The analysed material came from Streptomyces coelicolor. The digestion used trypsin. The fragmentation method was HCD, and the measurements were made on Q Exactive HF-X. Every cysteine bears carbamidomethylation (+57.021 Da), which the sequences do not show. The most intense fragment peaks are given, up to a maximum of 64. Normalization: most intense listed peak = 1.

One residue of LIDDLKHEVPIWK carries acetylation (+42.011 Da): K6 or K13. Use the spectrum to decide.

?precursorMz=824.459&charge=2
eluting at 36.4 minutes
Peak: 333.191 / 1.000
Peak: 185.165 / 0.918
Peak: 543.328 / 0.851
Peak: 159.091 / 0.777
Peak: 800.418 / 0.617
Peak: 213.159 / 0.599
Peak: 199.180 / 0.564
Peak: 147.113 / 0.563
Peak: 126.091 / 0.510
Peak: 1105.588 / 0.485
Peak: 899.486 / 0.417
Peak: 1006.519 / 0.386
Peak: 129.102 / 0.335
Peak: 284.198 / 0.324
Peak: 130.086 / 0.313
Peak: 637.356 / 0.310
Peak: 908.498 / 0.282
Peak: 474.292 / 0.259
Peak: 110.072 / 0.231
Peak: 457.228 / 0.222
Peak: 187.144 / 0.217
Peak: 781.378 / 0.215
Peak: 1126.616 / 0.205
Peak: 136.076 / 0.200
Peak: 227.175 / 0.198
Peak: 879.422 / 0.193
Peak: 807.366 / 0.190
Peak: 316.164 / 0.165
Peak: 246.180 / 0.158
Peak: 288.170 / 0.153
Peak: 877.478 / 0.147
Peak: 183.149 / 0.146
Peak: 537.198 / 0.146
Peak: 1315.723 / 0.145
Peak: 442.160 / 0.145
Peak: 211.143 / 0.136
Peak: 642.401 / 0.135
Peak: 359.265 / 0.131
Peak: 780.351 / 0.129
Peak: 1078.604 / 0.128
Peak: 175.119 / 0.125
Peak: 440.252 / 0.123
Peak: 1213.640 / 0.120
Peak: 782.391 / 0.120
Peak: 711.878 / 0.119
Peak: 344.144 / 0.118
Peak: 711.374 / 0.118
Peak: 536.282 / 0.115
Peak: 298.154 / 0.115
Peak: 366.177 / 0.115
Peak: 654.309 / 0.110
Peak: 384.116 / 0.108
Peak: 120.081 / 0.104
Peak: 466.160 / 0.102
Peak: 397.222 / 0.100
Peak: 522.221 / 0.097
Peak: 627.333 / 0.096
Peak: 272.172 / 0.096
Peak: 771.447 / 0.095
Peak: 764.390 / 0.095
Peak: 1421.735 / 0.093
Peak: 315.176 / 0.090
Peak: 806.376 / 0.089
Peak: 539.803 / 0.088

K6 bears the modification, and the peptide is LIDDLK[Acetyl]HEVPIWK. The ion evidence from y1 at 147.113, y2 at 333.191 and y4 at 543.328 matches a modified K6 and not a modification on K13.

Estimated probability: 0.99
Explained peaks:
147.11  y1
333.19  y2
543.33  y4
642.40  y5
908.50  y7
1078.60  y8
539.80  y8++
1421.74  y11
711.37  y11++
227.18  b2
457.23  b4
877.48  b7
1006.52  b8
1105.59  b9
1315.72  b11
129.10  y1-H2O
130.09  y1-NH3
316.16  y2-NH3
199.18  a2
183.15  int(PI-CO)
211.14  int(PI)
284.20  int(LK[Acetyl])
344.14  int(IDD)
366.18  int(HEV)
397.22  int(PIW)
536.28  int(DLK[Acetyl]H)
110.07  imm H
126.09  imm K(ac)-NH3
159.09  imm W
711.88  y11++ iso1